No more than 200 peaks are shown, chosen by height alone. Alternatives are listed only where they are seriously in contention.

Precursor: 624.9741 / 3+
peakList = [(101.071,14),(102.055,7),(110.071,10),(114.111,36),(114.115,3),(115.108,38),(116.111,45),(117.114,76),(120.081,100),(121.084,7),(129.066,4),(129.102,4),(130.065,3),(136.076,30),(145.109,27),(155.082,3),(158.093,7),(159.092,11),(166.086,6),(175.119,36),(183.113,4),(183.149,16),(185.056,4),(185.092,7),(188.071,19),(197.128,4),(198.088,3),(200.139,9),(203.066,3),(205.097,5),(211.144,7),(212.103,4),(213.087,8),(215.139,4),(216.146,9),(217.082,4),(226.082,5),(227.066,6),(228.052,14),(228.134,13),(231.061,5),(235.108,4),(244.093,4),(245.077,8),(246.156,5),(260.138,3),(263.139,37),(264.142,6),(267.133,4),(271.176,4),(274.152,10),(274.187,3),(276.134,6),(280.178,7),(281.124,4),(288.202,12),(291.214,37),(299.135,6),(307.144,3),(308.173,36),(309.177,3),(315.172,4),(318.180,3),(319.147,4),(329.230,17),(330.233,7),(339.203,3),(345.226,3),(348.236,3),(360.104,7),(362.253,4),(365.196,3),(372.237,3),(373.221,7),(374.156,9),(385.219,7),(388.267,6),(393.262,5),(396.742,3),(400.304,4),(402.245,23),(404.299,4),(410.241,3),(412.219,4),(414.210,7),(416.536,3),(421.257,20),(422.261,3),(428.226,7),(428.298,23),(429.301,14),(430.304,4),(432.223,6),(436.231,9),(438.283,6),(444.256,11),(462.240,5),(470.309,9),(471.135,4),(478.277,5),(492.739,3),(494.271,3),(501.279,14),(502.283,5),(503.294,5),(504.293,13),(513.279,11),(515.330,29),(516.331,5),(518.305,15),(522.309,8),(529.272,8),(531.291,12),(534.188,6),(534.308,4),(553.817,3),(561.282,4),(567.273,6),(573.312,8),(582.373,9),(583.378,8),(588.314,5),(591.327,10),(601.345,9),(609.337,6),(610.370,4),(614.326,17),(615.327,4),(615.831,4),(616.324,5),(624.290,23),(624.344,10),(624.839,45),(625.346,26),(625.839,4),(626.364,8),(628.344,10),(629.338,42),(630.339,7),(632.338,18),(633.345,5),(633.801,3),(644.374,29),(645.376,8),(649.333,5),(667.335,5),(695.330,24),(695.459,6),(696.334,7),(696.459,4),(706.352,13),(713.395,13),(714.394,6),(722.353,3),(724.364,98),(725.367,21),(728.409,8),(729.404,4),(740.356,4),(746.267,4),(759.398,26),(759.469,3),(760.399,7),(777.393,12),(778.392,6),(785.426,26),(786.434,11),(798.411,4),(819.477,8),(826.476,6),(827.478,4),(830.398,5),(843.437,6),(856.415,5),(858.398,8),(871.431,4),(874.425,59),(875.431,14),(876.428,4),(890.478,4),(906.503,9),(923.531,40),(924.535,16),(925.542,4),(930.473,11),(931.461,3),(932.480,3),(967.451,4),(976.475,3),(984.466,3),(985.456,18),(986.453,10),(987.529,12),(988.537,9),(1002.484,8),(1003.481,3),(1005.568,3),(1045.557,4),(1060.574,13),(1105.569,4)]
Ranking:
1. (+144.10)-YITSDFQDDELNIR (confidence 0.99)
Mods: an iTRAQ 4-plex tag on the N-terminus
Elemental formula: C79[13C]3H125N20[15N]O29
Explained intensity: 47%
Backbone bonds with an ion: 13 of 13
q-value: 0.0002
Organism: Mus musculus
Order not fixed by the main ion series: none
Matched peaks: 101.071 = immonium Q, 102.055 = immonium E, 114.111 = reporter, 114.115 = reporter, 115.108 = reporter, 116.111 = reporter, 117.114 = reporter, 120.081 = immonium F, 121.084 = immonium F isotope, 136.076 = immonium Y, 145.109 = whole tag, 158.093 = y1-NH3, 175.119 = y1, 185.056 = internal SD-H2O, 197.128 = internal IT-H2O, 200.139 = internal LN-CO, 203.066 = internal SD, 215.139 = internal IT, 217.082 = internal DE-CO, 227.066 = internal DE-H2O, 228.134 = internal LN, 231.061 = internal DD, 244.093 = internal QD, 245.077 = internal DE, 271.176 = y2-NH3, 276.134 = internal FQ, 280.178 = a1, 288.202 = y2, 308.173 = b1, 309.177 = b1 isotope, 360.104 = internal DDE, 385.219 = y3-NH3, 393.262 = a2, 402.245 = y3, 421.257 = b2, 422.261 = b2 isotope, 492.739 = y8-H2O^2, 504.293 = b3-H2O, 515.330 = y4, 516.331 = y4 isotope, 522.309 = b3, 591.327 = b4-H2O, 609.337 = b4, 644.374 = y5, 645.376 = y5 isotope, 706.352 = b5-H2O, 724.364 = b5, 725.367 = b5 isotope, 759.398 = y6, 760.399 = y6 isotope, 843.437 = a6, 856.415 = y7-H2O, 871.431 = b6, 874.425 = y7, 875.431 = y7 isotope, 876.428 = y7 2nd isotope, 984.466 = y8-H2O, 985.456 = y8-NH3, 986.453 = y8-NH3 isotope, 1002.484 = y8, 1003.481 = y8 isotope

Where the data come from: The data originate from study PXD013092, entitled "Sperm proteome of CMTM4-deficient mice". The specimen is from Mus musculus. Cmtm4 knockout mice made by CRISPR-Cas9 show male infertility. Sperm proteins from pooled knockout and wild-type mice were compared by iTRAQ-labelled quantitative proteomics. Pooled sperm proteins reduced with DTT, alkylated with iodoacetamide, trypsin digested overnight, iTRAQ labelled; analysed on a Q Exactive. Sample conditions: material: sperm; itraq mix: Cmtm4 knockout and wild type. The digestion used trypsin. Data were collected on Q Exactive.